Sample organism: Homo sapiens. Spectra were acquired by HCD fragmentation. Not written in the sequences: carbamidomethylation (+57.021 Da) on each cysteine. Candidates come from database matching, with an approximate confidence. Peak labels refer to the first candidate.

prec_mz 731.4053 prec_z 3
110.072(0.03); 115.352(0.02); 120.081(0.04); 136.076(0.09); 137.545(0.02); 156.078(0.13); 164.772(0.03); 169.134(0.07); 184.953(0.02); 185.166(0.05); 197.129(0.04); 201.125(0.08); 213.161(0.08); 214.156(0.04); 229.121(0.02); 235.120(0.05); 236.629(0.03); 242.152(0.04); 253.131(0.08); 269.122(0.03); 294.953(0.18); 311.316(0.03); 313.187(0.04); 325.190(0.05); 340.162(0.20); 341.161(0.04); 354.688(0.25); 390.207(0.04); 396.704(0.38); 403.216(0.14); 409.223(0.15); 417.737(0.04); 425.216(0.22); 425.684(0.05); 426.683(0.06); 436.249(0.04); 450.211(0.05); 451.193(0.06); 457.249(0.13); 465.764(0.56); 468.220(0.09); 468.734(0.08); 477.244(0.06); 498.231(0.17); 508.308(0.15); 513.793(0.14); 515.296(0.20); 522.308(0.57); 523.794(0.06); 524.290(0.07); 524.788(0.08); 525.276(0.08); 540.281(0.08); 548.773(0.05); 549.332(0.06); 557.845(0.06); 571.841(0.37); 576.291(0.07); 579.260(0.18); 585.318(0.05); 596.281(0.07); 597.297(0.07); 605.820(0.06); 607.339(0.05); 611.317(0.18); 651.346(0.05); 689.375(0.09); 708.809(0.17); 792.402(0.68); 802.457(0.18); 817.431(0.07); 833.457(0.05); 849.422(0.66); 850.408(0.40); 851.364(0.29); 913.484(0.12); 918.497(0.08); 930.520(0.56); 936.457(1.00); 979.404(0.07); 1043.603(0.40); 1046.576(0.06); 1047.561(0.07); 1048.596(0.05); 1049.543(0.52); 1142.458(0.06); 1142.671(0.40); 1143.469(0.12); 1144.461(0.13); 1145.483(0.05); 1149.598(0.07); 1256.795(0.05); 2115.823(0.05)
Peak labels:
936.457,y_9
792.402,y_7
849.422,y_8
522.308,b_9^2
465.764,b_8^2
930.520,b_8
1049.543,y_10
1142.671,b_10
1043.603,b_9
396.704,y_7^2
571.841,b_10^2
425.216,y_8^2
340.162,y_3
802.457,b_7
579.260,y_5-NH3
513.793,b_9-NH3^2
457.249,b_8-NH3^2
156.078,y_1
913.484,b_8-NH3
689.375,b_6
468.220,y_4
213.161,LV internal
253.131,y_2
468.734,y_9^2
525.276,y_10^2
540.281,PVQQS internal
201.125,IS internal
169.134,PV-CO internal
596.281,y_5
576.291,b_5
451.193,y_4-NH3
325.190,PVQ internal
235.120,y_2-H2O
185.166,LV-CO internal
450.211,y_4-H2O
242.152,LQ internal
214.156,LQ-CO internal
197.129,PV internal
110.072,imm(H)
Best hit: LPHNNLLQLVISGPVQQSPH as its M+1 isotope (90%)
Modifications: none
Chemical formula: C98H159N29O28
Theoretical neutral mass: 2190.1909 Da
Explained intensity: 65%
Bond coverage: 14 of 19
Source protein: Integrator complex subunit 15 (INTS15, Q96N11)
Residues: 379-398
Organism: Homo sapiens